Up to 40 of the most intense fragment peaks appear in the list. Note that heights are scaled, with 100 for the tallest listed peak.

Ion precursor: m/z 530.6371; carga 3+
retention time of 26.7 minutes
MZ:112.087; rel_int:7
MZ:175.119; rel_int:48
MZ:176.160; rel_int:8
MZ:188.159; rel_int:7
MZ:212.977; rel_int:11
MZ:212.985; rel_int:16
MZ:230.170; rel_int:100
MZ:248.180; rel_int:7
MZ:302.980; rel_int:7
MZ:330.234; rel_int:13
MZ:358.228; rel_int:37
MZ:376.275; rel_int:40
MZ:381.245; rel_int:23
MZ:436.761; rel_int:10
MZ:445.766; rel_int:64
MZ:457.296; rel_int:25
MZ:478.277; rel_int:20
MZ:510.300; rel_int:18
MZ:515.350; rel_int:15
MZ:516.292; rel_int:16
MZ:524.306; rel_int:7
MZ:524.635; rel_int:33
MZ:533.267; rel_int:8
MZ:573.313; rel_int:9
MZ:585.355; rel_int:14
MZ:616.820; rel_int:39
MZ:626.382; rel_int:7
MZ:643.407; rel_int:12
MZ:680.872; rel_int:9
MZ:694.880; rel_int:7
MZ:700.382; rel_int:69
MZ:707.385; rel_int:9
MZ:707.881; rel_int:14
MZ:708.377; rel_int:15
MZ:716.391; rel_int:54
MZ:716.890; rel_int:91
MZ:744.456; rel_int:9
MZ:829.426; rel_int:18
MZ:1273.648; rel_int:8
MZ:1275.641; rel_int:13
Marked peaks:
376.275  y1+
381.245  y4++
445.766  y5++
358.228  b1+
457.296  b2+
585.355  b3+
700.382  b4+
829.426  b5+
515.350  y2-NH3+
643.407  y3-NH3+
744.456  y4-NH3+
436.761  y5-H2O++
330.234  a1+
524.635  parent-H2O+++
112.087  imm R-NH3
230.170  whole tag
What it could be:
- [TMT6plex]-QVQDETQRK[TMT6plex] [99%]
Monoisotopic mass: 1588.8939 Da
Matched intensity: 52%
Backbone bonds with an ion: 6 of 8
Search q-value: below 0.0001
Protein's organism: Equus caballus
Observed mass: 1588.889 Da
Order not fixed by the main ion series: T6-R8

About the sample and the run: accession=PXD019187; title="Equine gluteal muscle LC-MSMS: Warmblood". The analysed material came from Equus caballus. Sample details: strain: Warmblood; material: gluteus medius muscle; mixed groups: myofibrillar myopathy and control horses in one TMT10 set; extract: RIPA buffer protein extract, tryptic peptides. Cleavage enzyme: trypsin. Analysis was carried out on Q Exactive HF.